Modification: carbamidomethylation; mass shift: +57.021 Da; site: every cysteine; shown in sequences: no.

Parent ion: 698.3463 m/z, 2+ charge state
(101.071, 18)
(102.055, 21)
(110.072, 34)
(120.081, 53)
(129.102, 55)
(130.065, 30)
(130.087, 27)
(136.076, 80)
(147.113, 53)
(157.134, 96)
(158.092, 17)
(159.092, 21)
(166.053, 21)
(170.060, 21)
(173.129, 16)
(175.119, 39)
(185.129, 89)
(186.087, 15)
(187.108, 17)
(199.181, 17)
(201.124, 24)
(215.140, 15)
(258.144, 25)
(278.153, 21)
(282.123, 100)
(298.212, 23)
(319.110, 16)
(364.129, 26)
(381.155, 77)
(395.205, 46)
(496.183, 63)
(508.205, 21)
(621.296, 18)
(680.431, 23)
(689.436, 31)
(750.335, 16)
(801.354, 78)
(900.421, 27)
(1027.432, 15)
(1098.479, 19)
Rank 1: AILANYEIDDMK
Estimated confidence: high
Modifications: none; Chemical formula: C61H98N14O21S; Calculated monoisotopic mass: 1394.6752 Da; Precursor error: +2.1 ppm; Matched intensity: 39%; Bond coverage: 8 of 11; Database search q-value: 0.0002; Protein match: Uncharacterized monothiol glutaredoxin F10D7.3 (F10D7.3, Q19297); Location: 62-73; Measured neutral mass: 1394.678 Da; Order not fixed by the main ion series: A1-I2, N5-Y6
Explained peaks: 102.055: immonium E | 129.102: y1-18 | 130.087: y1-17 | 136.076: immonium Y | 147.113: y1 | 157.134: a2 | 185.129: b2 | 278.153: y2 | 298.212: b3 | 508.205: y4 | 621.296: y5 | 750.335: y6 | 1027.432: y8 | 1098.479: y9

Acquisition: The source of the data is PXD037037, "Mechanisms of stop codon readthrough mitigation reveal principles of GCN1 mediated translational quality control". The study's record names Caenorhabditis elegans and Homo sapiens. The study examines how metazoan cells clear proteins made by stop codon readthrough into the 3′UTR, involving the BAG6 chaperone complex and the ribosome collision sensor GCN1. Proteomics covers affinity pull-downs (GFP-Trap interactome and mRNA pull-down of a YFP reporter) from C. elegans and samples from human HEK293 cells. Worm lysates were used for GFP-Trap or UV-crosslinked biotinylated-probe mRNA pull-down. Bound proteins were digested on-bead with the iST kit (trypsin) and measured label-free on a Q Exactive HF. The digesting enzyme was trypsin. Note that the data were acquired on Q Exactive HF with HCD fragmentation.